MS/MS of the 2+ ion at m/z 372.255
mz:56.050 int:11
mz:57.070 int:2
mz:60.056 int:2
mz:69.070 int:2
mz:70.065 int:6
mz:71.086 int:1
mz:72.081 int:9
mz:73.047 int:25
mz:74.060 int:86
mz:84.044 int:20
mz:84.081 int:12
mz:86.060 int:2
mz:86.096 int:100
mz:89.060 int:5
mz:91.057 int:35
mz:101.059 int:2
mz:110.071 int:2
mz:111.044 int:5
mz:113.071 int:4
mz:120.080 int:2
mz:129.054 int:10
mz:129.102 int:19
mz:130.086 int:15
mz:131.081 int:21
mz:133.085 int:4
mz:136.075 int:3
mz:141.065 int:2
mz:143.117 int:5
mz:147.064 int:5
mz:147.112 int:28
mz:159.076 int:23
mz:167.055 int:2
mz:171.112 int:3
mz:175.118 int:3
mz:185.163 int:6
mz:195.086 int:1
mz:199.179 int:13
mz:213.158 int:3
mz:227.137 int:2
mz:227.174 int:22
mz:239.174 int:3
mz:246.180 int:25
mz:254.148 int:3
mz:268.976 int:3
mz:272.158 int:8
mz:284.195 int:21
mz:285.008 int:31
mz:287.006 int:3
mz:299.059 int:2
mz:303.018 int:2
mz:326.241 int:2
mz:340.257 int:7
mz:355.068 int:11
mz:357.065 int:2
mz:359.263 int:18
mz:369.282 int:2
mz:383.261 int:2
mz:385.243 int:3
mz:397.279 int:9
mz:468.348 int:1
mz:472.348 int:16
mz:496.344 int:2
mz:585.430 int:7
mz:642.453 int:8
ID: TGLILVK (99%)
Mods: none | Elemental formula: C35H66N8O9 | Theoretical neutral mass: 742.4953 Da | Matched intensity: 69% | Backbone bonds with an ion: 6 of 6 | From protein: Ubiquitin ligase-binding protein BUL1 (BUL1, P48524) | Protein positions: 656-662
Ion assignments:
* 147.112 = y1 +K
* 246.180 = y2 +V
* 359.263 = y3 +L
* 472.348 = y4 +I
* 585.430 = y5 +L
* 642.453 = y6 +G
* 159.076 = b2 +TG
* 272.158 = b3 +L
* 385.243 = b4 +I
* 129.102 = y1-H2O
* 130.086 = y1-NH3
* 141.065 = b2-H2O
* 254.148 = b3-H2O
* 74.060 = a1
* 131.081 = a2
* 143.117 = int(GL-CO)
* 171.112 = int(GL)
* 185.163 = int(LV-CO)
* 199.179 = int(LI-CO)
* 213.158 = int(LV)
* 227.174 = int(LI)
* 284.195 = int(GLI)
* 326.241 = int(ILV)
* 340.257 = int(LIL)
* 397.279 = int(GLIL)
* 72.081 = immonium V
* 84.081 = immonium K-NH3
* 86.096 = immonium L/I

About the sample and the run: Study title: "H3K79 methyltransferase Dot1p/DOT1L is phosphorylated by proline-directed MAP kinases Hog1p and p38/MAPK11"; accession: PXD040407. Sample origin: Saccharomyces cerevisiae. The study maps sites on the H3K79 methyltransferase Dot1p that are phosphorylated by the MAP kinase Hog1p, using in vitro kinase assays with dead-kinase controls (Hog1p-K52R, Hog1p-D144A) to rule out co-purified kinases. This entry holds one run: Dot1p purified from a yeast hog1 slt2 double-knockout strain. Protease for the digest: trypsin. Instrument of acquisition: Q Exactive HF.